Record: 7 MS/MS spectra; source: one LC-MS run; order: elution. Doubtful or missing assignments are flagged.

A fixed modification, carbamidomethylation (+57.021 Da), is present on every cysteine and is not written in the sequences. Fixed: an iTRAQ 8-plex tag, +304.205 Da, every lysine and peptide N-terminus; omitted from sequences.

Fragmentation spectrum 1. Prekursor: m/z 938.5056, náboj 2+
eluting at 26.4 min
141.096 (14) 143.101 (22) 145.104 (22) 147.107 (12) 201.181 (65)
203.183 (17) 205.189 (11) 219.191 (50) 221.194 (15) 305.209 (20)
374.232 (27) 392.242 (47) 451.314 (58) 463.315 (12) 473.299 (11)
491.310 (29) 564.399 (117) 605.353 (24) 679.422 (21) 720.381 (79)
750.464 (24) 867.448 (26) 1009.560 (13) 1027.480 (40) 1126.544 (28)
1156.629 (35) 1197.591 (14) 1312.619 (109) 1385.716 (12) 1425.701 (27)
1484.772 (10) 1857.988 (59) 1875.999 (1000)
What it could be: {"SVNDFCVADLK": "high"}
Fragment assignments:
305.209 → whole tag
392.242 → b1
451.314 → y1
463.315 → a2
473.299 → b2-H2O
491.310 → b2
564.399 → y2
605.353 → b3
679.422 → y3
720.381 → b4
750.464 → y4
867.448 → b5
1009.560 → y6
1027.480 → b6
1126.544 → b7
1156.629 → y7
1197.591 → b8
1312.619 → b9
1385.716 → y9
1425.701 → b10
1484.772 → y10
1875.999 → precursor

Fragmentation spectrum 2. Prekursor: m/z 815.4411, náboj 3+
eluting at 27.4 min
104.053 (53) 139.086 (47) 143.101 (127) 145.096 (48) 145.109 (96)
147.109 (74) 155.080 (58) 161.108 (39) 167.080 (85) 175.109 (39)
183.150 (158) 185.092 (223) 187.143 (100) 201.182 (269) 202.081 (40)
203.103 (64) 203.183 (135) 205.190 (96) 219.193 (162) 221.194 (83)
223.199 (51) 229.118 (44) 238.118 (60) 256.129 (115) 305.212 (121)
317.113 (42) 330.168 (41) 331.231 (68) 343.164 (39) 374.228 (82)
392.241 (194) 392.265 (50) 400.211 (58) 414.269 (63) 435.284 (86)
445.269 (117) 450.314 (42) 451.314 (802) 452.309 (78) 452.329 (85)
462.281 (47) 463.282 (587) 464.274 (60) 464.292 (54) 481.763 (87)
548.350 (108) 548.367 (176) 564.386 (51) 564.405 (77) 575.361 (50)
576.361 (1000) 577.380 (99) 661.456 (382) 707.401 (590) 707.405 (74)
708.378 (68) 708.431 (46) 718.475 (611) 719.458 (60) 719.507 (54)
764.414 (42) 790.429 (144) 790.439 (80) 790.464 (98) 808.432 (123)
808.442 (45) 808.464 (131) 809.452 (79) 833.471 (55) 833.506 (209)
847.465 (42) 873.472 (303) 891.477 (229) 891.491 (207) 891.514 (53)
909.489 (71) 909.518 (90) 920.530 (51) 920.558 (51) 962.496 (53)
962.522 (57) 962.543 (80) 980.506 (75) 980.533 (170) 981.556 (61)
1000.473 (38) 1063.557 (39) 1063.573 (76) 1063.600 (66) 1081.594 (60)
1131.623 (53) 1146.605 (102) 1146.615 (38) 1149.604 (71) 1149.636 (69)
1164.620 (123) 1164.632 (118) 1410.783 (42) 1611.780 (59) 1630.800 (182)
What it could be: {"SAIMTTATTLDNSN[Deamidated]GPIK": "high"}
Fragment assignments:
104.053 → M immonium
155.080 → internal GP
175.109 → internal TT-CO
185.092 → internal TT-H2O
202.081 → internal NS
203.103 → internal TT
229.118 → internal LD
305.212 → whole tag
330.168 → internal TLD
331.231 → y3²⁺
392.241 → b1
435.284 → a2
445.269 → b2-H2O
451.314 → y1
463.282 → b2
548.367 → a3
564.405 → y2
576.361 → b3
661.456 → y3
707.405 → b4
718.475 → y4
790.439 → b5-H2O
808.464 → b5
809.452 → precursor-H2O³⁺
833.506 → y5
891.491 → b6-H2O
909.489 → b6
920.530 → y6
962.522 → b7-H2O
980.533 → b7
1063.573 → b8-H2O
1081.594 → b8
1149.604 → y8
1164.620 → b9-H2O

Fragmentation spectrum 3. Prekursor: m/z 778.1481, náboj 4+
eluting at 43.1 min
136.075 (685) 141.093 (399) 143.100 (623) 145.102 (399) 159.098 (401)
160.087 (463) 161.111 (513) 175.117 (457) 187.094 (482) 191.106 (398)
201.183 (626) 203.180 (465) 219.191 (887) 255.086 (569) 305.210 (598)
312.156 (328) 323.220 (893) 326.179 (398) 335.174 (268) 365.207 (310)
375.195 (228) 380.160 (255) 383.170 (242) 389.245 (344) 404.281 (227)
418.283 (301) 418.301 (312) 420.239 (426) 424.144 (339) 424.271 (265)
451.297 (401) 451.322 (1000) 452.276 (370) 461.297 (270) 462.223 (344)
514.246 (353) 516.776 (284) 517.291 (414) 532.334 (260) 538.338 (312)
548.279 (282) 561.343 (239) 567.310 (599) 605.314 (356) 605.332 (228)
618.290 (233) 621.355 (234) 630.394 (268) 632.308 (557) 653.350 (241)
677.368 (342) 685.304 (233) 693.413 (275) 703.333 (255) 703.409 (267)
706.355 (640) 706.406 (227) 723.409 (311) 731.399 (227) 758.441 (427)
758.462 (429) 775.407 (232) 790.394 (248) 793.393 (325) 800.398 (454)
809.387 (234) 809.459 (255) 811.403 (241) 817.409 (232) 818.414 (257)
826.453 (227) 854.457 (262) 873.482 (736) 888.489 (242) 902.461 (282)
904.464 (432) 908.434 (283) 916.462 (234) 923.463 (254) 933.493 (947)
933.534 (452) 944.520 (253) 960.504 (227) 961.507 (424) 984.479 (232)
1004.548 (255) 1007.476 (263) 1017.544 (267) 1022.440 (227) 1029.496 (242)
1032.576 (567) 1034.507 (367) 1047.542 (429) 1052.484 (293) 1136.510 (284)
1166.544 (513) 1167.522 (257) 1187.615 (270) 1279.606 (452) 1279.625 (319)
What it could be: {"FDQNNENLIIQGDASVSSN[Deamidated]GALQLTR": "high"}
Fragment assignments:
175.117 → y1
389.245 → y3
452.276 → b1
567.310 → b2
630.394 → y5
677.368 → b3-H2O
758.462 → y7
873.482 → y8
923.463 → b5
960.504 → y9
1047.542 → y10
1052.484 → b6
1166.544 → b7
1279.625 → b8

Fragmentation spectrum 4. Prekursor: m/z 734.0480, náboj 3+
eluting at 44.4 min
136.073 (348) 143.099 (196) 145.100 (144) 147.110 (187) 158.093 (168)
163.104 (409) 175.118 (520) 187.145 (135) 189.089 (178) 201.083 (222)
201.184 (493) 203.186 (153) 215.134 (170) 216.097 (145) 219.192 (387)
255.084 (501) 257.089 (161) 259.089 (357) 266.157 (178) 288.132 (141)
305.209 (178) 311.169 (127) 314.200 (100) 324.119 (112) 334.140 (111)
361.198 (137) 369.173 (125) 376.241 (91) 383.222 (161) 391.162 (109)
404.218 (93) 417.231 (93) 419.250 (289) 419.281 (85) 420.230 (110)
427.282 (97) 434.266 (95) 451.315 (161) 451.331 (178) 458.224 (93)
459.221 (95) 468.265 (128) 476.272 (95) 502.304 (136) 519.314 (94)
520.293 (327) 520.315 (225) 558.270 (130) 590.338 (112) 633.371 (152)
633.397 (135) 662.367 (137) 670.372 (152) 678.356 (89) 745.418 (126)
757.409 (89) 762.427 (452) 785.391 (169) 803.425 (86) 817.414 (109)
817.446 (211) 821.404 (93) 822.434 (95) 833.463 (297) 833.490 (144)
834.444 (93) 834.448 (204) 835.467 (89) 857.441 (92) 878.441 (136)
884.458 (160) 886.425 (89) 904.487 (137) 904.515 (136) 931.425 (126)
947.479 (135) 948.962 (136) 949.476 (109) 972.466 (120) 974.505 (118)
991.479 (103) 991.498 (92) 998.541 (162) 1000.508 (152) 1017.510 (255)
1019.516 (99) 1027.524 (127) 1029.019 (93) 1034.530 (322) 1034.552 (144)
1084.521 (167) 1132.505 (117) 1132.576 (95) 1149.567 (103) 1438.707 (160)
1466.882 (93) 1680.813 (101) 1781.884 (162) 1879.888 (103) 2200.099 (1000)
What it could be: {"NTLEAAFN[Deamidated]AEFNEIRR": "fairly high"}
Fragment assignments:
158.093 → y1-NH3
175.118 → y1
305.209 → whole tag
334.140 → internal AFN[Deamidated]
391.162 → internal EFN
419.250 → b1
427.282 → y3-NH3
633.397 → b3
670.372 → y5-NH3
745.418 → b4-NH3
762.427 → b4
817.446 → y6-NH3
833.463 → b5
834.448 → y6
904.515 → b6
1017.510 → y8-NH3
1034.530 → y8
1034.552 → b7-NH3
1149.567 → y9
1438.707 → y12
1680.813 → y14
1781.884 → y15

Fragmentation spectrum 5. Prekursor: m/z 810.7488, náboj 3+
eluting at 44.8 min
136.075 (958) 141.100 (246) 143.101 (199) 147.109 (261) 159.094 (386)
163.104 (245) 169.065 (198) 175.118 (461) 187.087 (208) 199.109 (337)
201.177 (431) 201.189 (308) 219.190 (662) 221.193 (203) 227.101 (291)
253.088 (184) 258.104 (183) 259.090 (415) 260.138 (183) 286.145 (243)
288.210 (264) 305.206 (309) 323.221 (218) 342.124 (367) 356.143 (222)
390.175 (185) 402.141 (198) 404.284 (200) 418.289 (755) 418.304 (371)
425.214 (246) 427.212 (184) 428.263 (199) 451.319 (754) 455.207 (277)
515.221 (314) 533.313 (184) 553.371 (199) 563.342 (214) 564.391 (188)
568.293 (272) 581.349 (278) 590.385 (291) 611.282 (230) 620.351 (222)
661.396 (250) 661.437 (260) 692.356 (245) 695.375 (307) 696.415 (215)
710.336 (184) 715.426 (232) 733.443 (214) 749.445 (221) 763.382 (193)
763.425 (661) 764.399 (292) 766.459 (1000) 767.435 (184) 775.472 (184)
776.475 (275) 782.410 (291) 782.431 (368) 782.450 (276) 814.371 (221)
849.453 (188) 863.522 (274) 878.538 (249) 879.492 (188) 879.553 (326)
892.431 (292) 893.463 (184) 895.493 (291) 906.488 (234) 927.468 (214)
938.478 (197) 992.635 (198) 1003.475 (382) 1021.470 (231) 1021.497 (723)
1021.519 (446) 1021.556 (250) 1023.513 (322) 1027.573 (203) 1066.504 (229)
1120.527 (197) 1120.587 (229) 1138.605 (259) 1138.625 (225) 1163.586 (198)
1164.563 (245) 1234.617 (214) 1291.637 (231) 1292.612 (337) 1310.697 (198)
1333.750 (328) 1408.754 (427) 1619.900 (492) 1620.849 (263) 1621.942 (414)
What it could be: {"LYNSLNEGNVEEAEQFLR isolated at M+1": "very low"}
Fragment assignments:
136.075 → Y immonium
175.118 → y1
418.304 → b1
553.371 → a2
563.342 → b2-H2O
581.349 → b2
782.431 → b4
1003.475 → y8-H2O
1021.497 → y8
1120.587 → b7-H2O
1138.605 → b7
1234.617 → y10
1291.637 → y11
1408.754 → b10

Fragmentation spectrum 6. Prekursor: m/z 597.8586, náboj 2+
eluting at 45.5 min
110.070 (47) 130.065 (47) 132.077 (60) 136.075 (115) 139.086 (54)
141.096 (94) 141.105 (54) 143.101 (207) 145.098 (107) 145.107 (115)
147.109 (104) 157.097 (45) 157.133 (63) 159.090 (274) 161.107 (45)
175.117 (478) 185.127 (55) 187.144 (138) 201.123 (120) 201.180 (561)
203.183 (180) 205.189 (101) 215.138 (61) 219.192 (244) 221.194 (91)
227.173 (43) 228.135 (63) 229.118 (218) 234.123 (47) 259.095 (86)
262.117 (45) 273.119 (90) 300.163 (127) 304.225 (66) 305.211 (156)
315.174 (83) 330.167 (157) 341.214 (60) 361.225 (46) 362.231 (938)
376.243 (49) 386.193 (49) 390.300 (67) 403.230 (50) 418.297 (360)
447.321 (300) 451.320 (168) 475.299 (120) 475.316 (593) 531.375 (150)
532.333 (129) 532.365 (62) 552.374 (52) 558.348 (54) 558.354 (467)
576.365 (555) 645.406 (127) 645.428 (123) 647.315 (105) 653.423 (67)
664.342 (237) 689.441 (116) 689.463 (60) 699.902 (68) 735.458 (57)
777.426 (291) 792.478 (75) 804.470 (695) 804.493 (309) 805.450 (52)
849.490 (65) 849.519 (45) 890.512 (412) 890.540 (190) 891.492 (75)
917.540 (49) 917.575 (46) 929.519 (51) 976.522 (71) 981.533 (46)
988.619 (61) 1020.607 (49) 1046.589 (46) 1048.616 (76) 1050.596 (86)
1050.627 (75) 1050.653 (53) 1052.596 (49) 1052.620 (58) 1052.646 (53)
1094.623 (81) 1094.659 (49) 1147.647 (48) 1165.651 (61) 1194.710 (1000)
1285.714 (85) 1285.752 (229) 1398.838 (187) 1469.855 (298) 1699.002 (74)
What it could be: none found

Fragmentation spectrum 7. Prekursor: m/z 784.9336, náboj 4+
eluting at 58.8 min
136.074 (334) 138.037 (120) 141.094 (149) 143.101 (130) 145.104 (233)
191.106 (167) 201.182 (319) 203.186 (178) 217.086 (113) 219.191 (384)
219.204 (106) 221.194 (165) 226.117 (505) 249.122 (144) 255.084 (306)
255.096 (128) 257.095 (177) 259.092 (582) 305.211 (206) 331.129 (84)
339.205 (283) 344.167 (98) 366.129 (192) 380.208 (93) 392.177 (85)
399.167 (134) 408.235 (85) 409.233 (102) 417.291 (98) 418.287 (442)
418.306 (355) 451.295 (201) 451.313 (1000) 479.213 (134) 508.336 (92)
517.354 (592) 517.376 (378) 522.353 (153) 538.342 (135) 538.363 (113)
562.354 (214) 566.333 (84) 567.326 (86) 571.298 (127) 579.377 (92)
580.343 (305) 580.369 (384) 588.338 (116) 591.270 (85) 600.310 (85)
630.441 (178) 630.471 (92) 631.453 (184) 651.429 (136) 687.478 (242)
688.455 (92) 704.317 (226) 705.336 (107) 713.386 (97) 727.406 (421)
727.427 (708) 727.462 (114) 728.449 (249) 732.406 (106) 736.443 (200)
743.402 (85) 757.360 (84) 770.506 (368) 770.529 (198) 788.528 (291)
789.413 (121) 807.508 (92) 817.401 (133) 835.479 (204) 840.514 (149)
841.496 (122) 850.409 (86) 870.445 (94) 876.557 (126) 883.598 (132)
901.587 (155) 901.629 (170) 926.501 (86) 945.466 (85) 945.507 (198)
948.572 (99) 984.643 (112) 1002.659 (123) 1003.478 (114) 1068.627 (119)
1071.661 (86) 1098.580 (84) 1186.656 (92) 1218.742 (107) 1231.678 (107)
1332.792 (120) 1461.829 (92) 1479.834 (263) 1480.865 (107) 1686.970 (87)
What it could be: {"LVIGTLTSENFPQISYDLIFEK isolated at M+1": "low", "LVIGTLTSENFPQ[Deamidated]ISYDLIFEK": "low", "LVIGTLTSEN[Deamidated]FPQISYDLIFEK": "very low"}
The 1 Da shift has two readings: isotope or deamidation.
Fragment assignments (best match):
136.074 → Y immonium
305.211 → whole tag
339.205 → internal PQI
366.129 → internal SYD
451.313 → y1
479.213 → internal ISYD
562.354 → y2-H2O
580.369 → y2
630.441 → b3
687.478 → b4
727.427 → y3
770.506 → b5-H2O
788.528 → b5
840.514 → y4
883.598 → b6-H2O
901.587 → b6
984.643 → b7-H2O
1002.659 → b7
1068.627 → y6
1071.661 → b8-H2O
1218.742 → b9
1231.678 → y7
1332.792 → b10
1461.829 → b11-H2O
1479.834 → b11
1686.970 → b13-H2O

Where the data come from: In terms of species, the sample is from Arachis hypogaea. The sample: run type: fraction series; material: shell; extract: high-pH reversed-phase peptide fraction; itraq channels: mixed treatment conditions. The digest was prepared with trypsin. Instrument for these spectra: TripleTOF 5600.